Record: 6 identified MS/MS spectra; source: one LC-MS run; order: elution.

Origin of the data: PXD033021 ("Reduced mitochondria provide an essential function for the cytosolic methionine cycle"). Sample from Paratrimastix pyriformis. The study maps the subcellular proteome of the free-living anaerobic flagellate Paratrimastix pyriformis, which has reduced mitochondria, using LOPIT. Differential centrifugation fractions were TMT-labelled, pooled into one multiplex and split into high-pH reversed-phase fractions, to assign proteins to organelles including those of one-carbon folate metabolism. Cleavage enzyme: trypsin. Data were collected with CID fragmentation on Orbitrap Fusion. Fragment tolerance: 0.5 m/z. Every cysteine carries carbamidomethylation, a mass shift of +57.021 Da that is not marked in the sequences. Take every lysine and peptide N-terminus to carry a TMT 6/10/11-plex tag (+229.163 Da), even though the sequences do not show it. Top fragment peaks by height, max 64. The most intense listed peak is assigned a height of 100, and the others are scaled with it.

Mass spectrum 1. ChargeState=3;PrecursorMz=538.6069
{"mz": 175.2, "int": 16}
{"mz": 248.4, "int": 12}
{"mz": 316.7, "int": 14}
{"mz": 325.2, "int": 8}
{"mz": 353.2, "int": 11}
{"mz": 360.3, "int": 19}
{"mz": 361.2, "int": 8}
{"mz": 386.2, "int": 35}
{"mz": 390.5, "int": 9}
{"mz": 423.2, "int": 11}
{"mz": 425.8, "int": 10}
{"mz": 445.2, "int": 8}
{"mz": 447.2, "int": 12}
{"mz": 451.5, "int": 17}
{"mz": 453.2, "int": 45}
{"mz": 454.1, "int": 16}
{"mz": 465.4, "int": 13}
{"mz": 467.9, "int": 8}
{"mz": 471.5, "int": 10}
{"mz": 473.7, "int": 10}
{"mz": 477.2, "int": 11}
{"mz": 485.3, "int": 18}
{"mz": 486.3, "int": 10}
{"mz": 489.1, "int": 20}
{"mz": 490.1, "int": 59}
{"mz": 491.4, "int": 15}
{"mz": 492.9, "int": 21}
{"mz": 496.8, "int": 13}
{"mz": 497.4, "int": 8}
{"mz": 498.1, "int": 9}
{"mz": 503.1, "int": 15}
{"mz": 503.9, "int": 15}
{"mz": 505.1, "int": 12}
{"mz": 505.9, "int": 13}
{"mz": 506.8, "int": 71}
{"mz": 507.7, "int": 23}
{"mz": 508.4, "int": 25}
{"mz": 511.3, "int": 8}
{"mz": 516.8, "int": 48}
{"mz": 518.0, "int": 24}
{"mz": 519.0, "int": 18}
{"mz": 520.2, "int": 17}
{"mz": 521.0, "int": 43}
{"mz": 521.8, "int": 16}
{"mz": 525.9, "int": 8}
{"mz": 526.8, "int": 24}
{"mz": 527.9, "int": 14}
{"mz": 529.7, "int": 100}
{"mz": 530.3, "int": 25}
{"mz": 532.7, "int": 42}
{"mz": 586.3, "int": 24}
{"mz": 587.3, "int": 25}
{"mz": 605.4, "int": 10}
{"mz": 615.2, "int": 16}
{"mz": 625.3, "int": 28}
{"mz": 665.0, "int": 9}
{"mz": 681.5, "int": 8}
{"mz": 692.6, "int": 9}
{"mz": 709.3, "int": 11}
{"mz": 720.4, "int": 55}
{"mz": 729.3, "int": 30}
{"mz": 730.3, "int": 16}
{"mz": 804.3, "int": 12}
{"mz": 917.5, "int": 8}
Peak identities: 175.2 [y1 +R], 453.2 [y8²⁺], 386.2 [b2 +GV], 709.3 [b5 +PPE], 720.4 [b12²⁺], 681.5 [a5], 615.2 [y11²⁺ or y5-NH3], 532.7 [precursor-H2O³⁺]
Call: GVPPESGEGERDR - high, 90%
Chemical formula: C63[13C]4H109N20[15N]O25 | Precursor mass error: -1.2 ppm | Cleavages seen: 3 of 12 | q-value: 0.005

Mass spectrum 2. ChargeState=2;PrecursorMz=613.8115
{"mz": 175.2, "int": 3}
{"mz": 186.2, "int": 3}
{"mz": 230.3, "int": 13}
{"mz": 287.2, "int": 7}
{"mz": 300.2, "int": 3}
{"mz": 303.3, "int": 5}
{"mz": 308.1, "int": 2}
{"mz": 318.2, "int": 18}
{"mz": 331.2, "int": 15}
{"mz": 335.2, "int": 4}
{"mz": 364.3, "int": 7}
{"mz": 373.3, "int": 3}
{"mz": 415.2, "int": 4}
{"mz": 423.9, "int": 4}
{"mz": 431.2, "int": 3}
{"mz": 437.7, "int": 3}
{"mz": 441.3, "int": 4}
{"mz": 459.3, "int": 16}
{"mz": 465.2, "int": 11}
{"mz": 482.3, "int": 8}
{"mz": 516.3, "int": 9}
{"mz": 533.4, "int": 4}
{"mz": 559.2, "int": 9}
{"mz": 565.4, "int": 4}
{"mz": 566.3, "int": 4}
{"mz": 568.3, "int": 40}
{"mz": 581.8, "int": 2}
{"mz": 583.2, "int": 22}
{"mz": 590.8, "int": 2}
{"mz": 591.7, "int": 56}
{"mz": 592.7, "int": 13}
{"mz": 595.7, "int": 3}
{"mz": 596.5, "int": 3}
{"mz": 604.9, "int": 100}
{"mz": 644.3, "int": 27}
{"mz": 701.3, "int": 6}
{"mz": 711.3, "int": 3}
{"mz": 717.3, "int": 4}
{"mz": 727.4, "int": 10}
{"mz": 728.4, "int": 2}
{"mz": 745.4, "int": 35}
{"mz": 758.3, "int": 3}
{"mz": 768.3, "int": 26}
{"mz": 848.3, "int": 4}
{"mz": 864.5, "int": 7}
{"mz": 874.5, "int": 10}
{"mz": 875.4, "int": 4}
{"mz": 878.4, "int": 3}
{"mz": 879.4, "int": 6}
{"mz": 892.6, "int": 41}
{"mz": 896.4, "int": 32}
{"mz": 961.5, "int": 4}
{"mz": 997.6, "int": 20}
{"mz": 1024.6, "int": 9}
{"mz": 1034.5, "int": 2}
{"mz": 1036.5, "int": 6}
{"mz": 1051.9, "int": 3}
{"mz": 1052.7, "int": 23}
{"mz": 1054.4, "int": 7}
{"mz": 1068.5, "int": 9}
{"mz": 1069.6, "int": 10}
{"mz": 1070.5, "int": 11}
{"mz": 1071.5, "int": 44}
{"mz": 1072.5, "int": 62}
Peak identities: 175.2 [y1 +R], 335.2 [y2 +C], 482.3 [y3 +F], 583.2 [y4 +T], 711.3 [y5 +Q], 768.3 [y6 +G], 896.4 [y7 +Q], 331.2 [b1 +T], 459.3 [b2 +Q], 516.3 [b3 +G], 644.3 [b4 +Q], 745.4 [b5 +T], 892.6 [b6 +F], 465.2 [y3-NH3], 566.3 [y4-NH3], 878.4 [y7-H2O], 879.4 [y7-NH3], 441.3 [b2-H2O], 727.4 [b5-H2O], 874.5 [b6-H2O], 1034.5 [b7-H2O], 303.3 [a1], 431.2 [a2], 864.5 [a6], 604.9 [precursor-H2O²⁺]
Call: TQGQTFCR - very high, 99%
Chemical formula: C48[13C]4H84N15[15N]O16S | Precursor mass error: +0.7 ppm | Cleavages seen: 7 of 7 | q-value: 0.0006

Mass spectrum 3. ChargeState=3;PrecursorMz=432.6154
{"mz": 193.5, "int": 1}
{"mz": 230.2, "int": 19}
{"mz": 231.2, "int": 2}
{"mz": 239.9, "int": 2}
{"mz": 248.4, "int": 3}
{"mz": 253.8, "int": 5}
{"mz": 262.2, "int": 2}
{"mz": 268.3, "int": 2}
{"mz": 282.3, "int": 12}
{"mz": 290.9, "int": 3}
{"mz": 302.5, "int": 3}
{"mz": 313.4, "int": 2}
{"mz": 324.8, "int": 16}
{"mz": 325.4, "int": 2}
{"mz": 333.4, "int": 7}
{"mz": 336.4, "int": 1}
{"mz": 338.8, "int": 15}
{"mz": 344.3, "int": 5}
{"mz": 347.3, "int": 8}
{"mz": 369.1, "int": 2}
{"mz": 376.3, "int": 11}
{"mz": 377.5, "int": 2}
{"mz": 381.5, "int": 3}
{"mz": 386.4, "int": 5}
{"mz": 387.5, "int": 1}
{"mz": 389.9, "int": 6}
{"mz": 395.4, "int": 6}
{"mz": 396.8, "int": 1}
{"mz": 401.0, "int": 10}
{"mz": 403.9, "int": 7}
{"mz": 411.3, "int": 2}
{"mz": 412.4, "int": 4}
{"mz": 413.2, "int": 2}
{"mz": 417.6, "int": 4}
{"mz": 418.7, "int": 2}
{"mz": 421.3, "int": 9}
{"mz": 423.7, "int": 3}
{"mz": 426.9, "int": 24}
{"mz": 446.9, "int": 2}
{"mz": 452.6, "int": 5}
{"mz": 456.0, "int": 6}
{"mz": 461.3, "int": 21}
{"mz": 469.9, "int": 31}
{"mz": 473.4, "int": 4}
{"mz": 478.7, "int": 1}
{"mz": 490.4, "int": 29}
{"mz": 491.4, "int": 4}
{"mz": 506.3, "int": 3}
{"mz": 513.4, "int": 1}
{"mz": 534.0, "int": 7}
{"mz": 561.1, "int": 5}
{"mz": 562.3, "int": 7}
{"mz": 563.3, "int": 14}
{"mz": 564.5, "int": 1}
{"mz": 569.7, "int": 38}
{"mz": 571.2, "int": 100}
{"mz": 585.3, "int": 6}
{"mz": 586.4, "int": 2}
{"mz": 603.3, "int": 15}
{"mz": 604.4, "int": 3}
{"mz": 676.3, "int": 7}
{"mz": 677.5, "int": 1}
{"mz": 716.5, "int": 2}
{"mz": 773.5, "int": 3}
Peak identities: 376.3 [y1 +K], 490.4 [y2 +N], 603.3 [y3 +L], 773.5 [y5 +GL], 456.0 [y6²⁺ +H], 386.4 [b1 +R], 347.3 [b4²⁺ +HGL], 403.9 [b5²⁺ +L], 461.3 [b6²⁺ +N], 473.4 [y2-NH3], 506.3 [b2-NH3], 563.3 [b3-NH3], 426.9 [precursor-H2O³⁺], 387.5 [b1 iso1], 491.4 [y2 iso1], 604.4 [y3 iso1]
Call: RHGLLNK - very high, 99%
Chemical formula: C52[13C]8H104N16[15N]2O13 | Precursor mass error: +0.3 ppm | Cleavages seen: 5 of 6 | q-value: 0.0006

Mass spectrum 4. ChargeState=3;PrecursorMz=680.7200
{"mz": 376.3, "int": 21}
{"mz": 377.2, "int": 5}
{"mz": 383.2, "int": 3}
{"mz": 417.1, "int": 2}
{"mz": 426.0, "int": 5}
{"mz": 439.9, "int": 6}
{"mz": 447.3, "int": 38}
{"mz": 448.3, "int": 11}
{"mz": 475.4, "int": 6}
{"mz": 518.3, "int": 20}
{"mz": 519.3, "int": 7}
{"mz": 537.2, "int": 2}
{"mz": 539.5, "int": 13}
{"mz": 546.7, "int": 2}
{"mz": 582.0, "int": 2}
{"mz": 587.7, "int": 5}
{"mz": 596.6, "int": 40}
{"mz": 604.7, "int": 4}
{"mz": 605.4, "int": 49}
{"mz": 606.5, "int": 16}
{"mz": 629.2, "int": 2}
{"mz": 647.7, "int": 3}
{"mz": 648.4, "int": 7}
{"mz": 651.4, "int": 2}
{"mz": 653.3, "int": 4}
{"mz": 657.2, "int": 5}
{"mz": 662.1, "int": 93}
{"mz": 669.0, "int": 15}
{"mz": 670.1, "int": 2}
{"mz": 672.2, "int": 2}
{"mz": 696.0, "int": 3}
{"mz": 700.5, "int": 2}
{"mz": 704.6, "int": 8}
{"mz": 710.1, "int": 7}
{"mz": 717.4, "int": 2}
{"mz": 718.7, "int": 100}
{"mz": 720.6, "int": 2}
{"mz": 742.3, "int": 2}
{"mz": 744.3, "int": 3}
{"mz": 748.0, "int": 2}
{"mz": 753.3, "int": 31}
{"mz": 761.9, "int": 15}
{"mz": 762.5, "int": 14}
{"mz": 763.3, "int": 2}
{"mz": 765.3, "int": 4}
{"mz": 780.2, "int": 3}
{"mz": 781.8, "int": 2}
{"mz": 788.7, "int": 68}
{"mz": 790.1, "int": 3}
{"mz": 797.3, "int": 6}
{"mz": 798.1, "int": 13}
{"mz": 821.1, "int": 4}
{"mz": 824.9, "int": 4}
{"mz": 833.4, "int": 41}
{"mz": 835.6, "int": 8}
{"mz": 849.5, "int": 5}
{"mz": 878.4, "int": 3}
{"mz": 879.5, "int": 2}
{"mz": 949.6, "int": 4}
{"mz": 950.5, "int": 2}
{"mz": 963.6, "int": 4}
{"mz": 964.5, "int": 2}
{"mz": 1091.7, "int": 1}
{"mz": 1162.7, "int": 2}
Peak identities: 376.3 [y1 +K], 447.3 [y2 +A], 518.3 [y3 +A], 605.4 [y4 +S], 849.5 [y6 +ML], 963.6 [y7 +N], 1162.7 [y9 +AQ], 651.4 [b4], 765.3 [b5 +N], 878.4 [b6 +I], 439.9 [b6²⁺], 949.6 [b7 +A], 475.4 [b7²⁺], 539.5 [b8²⁺ +Q], 596.6 [b9²⁺ +N], 662.1 [b10²⁺ +M], 718.7 [b11²⁺ +L], 761.9 [b12²⁺ +S], 833.4 [b14²⁺ +AA], 700.5 [y5-H2O], 377.2 [y1 iso1], 448.3 [y2 iso1], 606.5 [y4 iso1], 879.5 [b6 iso1], 950.5 [b7 iso1], 964.5 [y7 iso1]
Call: GHLNNIAQNMLSAAK - very high, 99%
Chemical formula: C82[13C]8H152N24[15N]2O25S | Precursor mass error: +1.5 ppm | Cleavages seen: 11 of 14 | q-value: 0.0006

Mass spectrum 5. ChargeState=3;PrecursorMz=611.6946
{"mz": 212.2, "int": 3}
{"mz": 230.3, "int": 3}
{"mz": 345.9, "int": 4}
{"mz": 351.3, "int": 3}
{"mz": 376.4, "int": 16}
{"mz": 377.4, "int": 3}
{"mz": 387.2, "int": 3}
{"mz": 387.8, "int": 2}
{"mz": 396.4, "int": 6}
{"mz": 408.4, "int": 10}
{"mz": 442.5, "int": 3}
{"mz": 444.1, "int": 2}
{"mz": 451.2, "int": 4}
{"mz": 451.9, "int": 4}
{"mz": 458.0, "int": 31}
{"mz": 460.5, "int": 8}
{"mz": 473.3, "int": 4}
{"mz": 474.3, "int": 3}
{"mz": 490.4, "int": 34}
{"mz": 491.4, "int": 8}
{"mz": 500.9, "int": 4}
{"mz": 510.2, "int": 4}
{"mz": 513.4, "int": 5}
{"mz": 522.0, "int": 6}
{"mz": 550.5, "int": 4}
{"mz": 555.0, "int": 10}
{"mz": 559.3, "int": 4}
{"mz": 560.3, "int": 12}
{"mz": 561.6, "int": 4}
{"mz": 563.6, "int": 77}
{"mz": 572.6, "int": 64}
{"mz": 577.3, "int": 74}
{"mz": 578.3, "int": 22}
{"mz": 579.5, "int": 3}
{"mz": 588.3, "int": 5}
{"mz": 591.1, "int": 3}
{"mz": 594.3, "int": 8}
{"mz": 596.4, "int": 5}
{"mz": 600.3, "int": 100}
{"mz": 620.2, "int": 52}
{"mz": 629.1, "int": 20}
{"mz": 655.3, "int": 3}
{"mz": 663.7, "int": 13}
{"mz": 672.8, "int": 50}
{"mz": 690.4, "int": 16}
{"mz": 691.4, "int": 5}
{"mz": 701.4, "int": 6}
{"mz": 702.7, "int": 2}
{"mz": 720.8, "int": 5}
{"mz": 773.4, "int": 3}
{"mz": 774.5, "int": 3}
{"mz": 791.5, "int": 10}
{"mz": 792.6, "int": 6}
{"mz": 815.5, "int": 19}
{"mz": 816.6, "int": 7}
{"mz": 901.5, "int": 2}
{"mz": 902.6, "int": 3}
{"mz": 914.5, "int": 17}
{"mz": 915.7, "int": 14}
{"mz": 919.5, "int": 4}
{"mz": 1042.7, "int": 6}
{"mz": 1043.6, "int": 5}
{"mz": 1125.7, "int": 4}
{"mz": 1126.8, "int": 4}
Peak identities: 376.4 [y1 +K], 490.4 [y2 +N], 577.3 [y3 +S], 690.4 [y4 +L], 791.5 [y5 +T], 919.5 [y6 +Q], 460.5 [y6²⁺], 588.3 [b3 +LMN], 701.4 [b4 +L], 815.5 [b5 +N], 408.4 [b5²⁺], 914.5 [b6 +V], 458.0 [b6²⁺], 1042.7 [b7 +Q], 572.6 [b8²⁺ +T], 629.1 [b9²⁺ +L], 672.8 [b10²⁺ +S], 473.3 [y2-NH3], 559.3 [y3-H2O], 773.4 [y5-H2O], 774.5 [y5-NH3], 901.5 [y6-H2O], 1125.7 [b8-H2O], 563.6 [b8-H2O²⁺], 620.2 [b9-H2O²⁺], 560.3 [a3 or y3-NH3], 377.4 [y1 iso1], 491.4 [y2 iso1], 578.3 [y3 iso1], 691.4 [y4 iso1], 792.6 [y5 iso1], 816.6 [b5 iso1], 1043.6 [b7 iso1]
Call: LMNLNVQTLSNK - very high, 99%
Chemical formula: C74[13C]8H143N19[15N]2O23S | Precursor mass error: +1.3 ppm | Cleavages seen: 9 of 11 | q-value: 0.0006

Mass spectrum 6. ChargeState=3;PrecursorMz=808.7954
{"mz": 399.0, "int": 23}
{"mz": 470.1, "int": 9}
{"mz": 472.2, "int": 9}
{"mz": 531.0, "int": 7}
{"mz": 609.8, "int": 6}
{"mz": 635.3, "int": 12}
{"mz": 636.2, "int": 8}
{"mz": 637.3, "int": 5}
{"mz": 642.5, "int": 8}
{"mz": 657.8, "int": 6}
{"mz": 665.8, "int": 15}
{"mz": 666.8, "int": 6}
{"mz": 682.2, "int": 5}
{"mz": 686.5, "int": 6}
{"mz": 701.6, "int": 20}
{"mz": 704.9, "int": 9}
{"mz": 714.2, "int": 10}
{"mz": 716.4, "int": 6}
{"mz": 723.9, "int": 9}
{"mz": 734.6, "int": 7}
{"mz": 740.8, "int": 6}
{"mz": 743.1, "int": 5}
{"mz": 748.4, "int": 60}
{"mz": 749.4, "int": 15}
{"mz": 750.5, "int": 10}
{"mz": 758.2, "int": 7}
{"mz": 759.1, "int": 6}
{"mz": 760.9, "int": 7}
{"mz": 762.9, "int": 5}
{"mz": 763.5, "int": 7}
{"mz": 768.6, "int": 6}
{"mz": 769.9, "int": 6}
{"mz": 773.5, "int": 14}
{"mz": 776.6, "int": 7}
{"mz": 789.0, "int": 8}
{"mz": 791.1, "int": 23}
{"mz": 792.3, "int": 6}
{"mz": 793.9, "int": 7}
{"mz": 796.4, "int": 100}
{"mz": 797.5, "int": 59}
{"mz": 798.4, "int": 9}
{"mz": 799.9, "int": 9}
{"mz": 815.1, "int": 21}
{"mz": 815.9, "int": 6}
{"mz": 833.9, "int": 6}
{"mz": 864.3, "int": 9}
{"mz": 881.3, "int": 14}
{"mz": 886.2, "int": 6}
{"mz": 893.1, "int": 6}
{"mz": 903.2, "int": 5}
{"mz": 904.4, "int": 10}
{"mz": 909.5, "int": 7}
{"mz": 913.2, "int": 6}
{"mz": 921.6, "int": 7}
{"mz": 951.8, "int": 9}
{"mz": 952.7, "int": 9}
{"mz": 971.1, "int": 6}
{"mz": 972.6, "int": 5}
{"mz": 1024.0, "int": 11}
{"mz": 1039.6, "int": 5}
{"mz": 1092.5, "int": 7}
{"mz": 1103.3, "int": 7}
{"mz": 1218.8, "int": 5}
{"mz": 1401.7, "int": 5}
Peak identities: 796.4 [y7], 909.5 [y8 +L], 472.2 [b2 +LE], 635.3 [b3 +Y], 748.4 [b4 +I], 665.8 [b10²⁺], 1401.7 [b11 +A], 701.6 [b11²⁺], 815.1 [b13²⁺ +NL], 749.4 [b4 iso1], 797.5 [y7 iso1]
Call: LEYIPGTVDLANLPPSLLNR - high, 90%
Chemical formula: C108[13C]4H183N26[15N]O32 | Precursor mass error: +0.7 ppm | Cleavages seen: 7 of 19 | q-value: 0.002